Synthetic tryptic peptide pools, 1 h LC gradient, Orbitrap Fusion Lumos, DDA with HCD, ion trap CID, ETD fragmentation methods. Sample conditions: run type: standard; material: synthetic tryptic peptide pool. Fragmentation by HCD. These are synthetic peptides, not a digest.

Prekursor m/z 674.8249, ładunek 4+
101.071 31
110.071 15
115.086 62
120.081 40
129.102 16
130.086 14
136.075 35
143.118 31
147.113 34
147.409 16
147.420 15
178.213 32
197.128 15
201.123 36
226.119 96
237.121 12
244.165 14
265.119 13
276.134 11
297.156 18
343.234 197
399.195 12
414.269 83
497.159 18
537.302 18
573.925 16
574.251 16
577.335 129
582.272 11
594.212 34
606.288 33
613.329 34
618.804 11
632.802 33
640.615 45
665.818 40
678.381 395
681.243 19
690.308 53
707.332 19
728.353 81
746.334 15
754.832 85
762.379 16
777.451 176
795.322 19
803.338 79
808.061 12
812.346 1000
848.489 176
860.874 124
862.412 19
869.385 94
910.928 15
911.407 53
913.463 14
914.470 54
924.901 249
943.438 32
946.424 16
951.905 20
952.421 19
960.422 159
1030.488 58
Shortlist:
#1 DRVELDSQSPHDEDPQAVTYAPVK 99%
Modifications: none
Molecular formula: C115H178N32O43
Precursor mass error: -0.8 ppm
Matched intensity: 84%
Backbone bonds with an ion: 17 of 23
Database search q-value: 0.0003
Observed mass: 2695.270 Da
Specificity: one end was not made by the enzyme
Stretches of unproven order: D1-V3, E4-L5, S7-Q8, P10-H11, P22-V23
Interpreted peaks:
101.071 31 Q immonium
110.071 15 H immonium
115.086 62 ?
120.081 40 ?
129.102 16 y1-H2O
130.086 14 y1-NH3
136.075 35 Y immonium
143.118 31 ?
147.113 34 y1
147.409 16 ?
147.420 15 ?
178.213 32 ?
197.128 15 internal-PV
201.123 36 internal-VT
226.119 96 internal-PQ
237.121 12 internal-TY-CO
244.165 14 ?
265.119 13 internal-TY
276.134 11 ?
297.156 18 internal-PQA
343.234 197 y3
399.195 12 b7-H2O(2+)
414.269 83 y4
497.159 18 internal-HDED
537.302 18 y10(2+)
573.925 16 ?
574.251 16 b15(3+)
577.335 129 y5
582.272 11 y21(4+)
594.212 34 internal-PHDED
606.288 33 ?
613.329 34 b5
618.804 11 ?
632.802 33 b11(2+)
640.615 45 b17(3+)
665.818 40 ?
678.381 395 y6
681.243 19 ?
690.308 53 b12(2+)
707.332 19 ?
728.353 81 b6
746.334 15 ?
754.832 85 b13(2+)
762.379 16 ?
777.451 176 y7
795.322 19 ?
803.338 79 b14-H2O(2+)
808.061 12 ?
812.346 1000 b14(2+)
848.489 176 y8
860.874 124 b15(2+)
862.412 19 ?
869.385 94 ?
910.928 15 ?
911.407 53 ?
913.463 14 ?
914.470 54 ?
924.901 249 b16(2+)
943.438 32 b8
946.424 16 ?
951.905 20 b17-NH3(2+)
952.421 19 b17-NH3(2+) M+1
960.422 159 b17(2+)
1030.488 58 b9